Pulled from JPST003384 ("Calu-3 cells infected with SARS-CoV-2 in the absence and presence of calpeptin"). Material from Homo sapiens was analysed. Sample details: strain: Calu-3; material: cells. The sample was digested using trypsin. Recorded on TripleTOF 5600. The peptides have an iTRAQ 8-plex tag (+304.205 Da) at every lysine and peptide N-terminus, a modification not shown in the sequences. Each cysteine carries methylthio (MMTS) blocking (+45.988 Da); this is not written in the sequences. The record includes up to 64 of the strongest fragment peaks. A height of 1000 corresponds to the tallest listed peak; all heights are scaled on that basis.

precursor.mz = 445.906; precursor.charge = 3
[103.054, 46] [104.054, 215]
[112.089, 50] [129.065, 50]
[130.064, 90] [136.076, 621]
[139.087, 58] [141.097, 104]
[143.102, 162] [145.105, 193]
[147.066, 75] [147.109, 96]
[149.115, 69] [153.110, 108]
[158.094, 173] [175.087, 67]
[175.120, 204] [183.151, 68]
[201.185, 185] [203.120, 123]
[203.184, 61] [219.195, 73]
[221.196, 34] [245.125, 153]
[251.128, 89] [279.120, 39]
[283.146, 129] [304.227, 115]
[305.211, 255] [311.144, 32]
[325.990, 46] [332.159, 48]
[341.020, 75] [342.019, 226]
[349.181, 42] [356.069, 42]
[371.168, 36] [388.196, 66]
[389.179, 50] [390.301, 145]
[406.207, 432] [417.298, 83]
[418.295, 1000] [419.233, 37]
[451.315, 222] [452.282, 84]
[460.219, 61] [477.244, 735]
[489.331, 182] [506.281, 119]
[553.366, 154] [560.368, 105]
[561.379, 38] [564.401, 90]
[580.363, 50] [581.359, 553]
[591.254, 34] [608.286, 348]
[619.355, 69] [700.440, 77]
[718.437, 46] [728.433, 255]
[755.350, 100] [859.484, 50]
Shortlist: {"IYFMAGSSR": "99%"}
Chemical formula: C53[13C]7H94N15[15N]O16S
Intensity explained: 60%
Protein: Endoplasmin (HSP90B1, P14625)
Location: 538-546
Neutral mass: 1334.696 Da
Residues the ladder does not order: none
Matched peaks:
* 418.295 = b1
* 477.244 = y5
* 136.076 = imm(Y)
* 581.359 = b2
* 406.207 = y4
* 608.286 = y6
* 728.433 = b3
* 104.054 = imm(M)
* 175.120 = y1
* 158.094 = y1-NH3
* 553.366 = a2
* 245.125 = y2-NH3
* 390.301 = a1
* 755.350 = y7
* 700.440 = a3
* 388.196 = y4-H2O
* 460.219 = y5-NH3
* 112.089 = imm(R-NH3)
* 389.179 = y4-NH3
* 129.065 = internal AG
* 859.484 = b4
* 332.159 = y3-NH3
* 349.181 = y3
* 279.120 = internal FM
* 591.254 = y6-NH3